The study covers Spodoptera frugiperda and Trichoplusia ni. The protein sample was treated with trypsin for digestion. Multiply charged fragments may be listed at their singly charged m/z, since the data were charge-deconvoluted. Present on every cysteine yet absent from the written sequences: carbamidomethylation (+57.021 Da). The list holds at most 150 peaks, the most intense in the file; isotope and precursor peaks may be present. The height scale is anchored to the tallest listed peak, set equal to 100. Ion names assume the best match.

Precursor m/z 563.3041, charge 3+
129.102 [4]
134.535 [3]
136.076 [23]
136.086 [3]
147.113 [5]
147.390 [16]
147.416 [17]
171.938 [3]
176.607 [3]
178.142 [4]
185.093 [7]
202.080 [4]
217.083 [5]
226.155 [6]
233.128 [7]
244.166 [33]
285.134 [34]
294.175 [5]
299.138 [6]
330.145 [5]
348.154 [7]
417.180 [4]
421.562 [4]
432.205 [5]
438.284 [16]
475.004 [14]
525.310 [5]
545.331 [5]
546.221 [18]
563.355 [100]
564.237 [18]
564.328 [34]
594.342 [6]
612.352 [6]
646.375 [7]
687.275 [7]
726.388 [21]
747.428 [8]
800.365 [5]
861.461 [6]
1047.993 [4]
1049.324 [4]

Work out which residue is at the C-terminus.
Lysine, symbol K.

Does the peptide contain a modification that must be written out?
None to report.

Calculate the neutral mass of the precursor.
In daltons, 1686.890, from (m/z − 1.00728) × 3.

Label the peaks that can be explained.
147.113 = y1 | 244.166 = y2 | 545.331 = y5 | 646.375 = y6 | 747.428 = y7 | 861.461 = y8 | 438.284 = b4 | 525.310 = b5 | 612.352 = b6 | 726.388 = b7 | 129.102 = y1-H2O | 226.155 = y2-H2O | 594.342 = b6-H2O

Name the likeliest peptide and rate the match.
RLPASSNTNTTTSLPK
Probability: 0.99

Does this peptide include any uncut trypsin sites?
1 in total, after R1.

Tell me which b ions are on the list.
b4, b5, b6 and b7.

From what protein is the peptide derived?
Protein phosphatase 1 regulatory subunit 12B isoform X1 (LOC113508672, A0A7E5X556, Trichoplusia ni), residues 681 to 696.

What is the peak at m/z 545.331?
Ion y5 is the peak at m/z 545.331: the last 5 residues (TSLPK), charge 1+.